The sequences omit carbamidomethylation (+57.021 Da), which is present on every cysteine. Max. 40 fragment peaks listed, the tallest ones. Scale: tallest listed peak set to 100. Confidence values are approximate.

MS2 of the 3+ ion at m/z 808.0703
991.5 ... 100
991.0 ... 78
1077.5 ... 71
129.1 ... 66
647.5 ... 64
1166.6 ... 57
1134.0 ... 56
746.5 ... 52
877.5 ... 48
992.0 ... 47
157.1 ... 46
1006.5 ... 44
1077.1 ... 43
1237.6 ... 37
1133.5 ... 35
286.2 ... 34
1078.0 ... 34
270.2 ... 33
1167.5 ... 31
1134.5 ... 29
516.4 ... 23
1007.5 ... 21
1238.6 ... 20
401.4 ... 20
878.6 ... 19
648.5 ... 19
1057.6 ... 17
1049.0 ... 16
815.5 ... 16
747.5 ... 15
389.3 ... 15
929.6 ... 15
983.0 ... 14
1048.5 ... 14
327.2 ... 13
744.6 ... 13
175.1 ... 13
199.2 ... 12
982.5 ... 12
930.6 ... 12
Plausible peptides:
1. (carb)-IIGDPYKVQQACEMVMDILR (85%)
Intensity explained: 66%; Cleavages seen: 15 of 19; From protein: Far upstream element-binding protein 2 (KHSRP, Q92945); Location: 285-304; Neutral mass: 2421.189 Da
Peak assignments:
* 175.1 = y1
* 401.4 = y3
* 516.4 = y4
* 647.5 = y5
* 746.5 = y6
* 877.5 = y7
* 1006.5 = y8
* 1166.6 = y9
* 1237.6 = y10
* 991.0 = y16++
* 1049.0 = y17++
* 1077.5 = y18++
* 1134.0 = y19++
* 157.1 = b1
* 270.2 = b2
* 327.2 = b3
* 929.6 = b8
* 1057.6 = b9
* 129.1 = a1
* 648.5 = y5 iso1
* 878.6 = y7 iso1
* 1007.5 = y8 iso1
* 1167.5 = y9 iso1
* 1238.6 = y10 iso1

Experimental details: Source species: Homo sapiens. Digested with trypsin. Instrument and fragmentation method: Orbitrap Fusion Lumos, HCD. Fragment m/z values are accurate only to about 0.5.